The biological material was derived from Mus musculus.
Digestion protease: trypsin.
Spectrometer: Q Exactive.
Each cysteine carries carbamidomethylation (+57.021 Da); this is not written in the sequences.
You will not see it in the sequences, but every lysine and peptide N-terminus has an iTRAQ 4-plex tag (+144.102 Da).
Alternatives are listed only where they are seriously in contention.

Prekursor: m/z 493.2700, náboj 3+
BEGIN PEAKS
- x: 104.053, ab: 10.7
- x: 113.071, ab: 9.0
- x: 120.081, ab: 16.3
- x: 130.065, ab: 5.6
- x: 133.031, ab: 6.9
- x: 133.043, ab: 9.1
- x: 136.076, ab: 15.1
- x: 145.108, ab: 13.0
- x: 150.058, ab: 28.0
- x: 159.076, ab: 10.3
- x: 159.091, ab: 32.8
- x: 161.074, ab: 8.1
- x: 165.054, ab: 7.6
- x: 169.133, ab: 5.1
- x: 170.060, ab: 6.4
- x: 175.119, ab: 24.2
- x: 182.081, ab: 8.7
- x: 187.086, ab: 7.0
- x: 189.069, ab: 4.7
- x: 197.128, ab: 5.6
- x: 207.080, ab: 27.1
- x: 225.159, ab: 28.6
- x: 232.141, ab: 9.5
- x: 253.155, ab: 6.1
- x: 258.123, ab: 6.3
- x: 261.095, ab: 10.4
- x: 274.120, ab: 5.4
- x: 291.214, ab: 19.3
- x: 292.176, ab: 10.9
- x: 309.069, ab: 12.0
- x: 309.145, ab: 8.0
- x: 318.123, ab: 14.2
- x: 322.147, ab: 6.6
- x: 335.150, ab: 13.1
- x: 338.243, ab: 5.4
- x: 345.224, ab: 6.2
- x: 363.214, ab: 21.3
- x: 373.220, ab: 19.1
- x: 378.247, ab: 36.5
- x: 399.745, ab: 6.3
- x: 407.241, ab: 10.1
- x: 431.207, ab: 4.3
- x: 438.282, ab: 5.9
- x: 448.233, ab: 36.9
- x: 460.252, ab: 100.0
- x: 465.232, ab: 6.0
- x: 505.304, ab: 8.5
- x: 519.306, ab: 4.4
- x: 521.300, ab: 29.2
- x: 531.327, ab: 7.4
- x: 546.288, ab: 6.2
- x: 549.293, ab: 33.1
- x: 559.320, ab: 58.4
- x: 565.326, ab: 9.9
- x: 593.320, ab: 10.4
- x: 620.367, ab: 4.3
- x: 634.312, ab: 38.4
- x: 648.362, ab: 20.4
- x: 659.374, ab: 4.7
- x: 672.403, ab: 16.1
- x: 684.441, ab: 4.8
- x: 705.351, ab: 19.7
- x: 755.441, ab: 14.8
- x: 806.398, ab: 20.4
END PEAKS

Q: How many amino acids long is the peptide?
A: Residue count: 11.

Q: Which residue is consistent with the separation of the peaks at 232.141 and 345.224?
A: Delta = 113.083; match: leucine or isoleucine (L/I) (residue mass 113.084).

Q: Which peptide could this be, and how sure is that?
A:
1. SLDVLTAWLCR, probability 0.99

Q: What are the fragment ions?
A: 133.043 imm C(cam), 145.108 cleaved tag, 159.091 imm W, 175.119 y1, 232.141 b1, 258.123 int. AW, 274.120 int. LC, 309.145 y4-NH3++, 318.123 y2-NH3, 335.150 y2, 345.224 b2, 431.207 y3-NH3, 448.233 y3, 460.252 b3, 531.327 a4, 559.320 b4, 634.312 y4, 672.403 b5, 705.351 y5, 755.441 b6-H2O, 806.398 y6

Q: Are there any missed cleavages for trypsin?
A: Missed cleavages: none.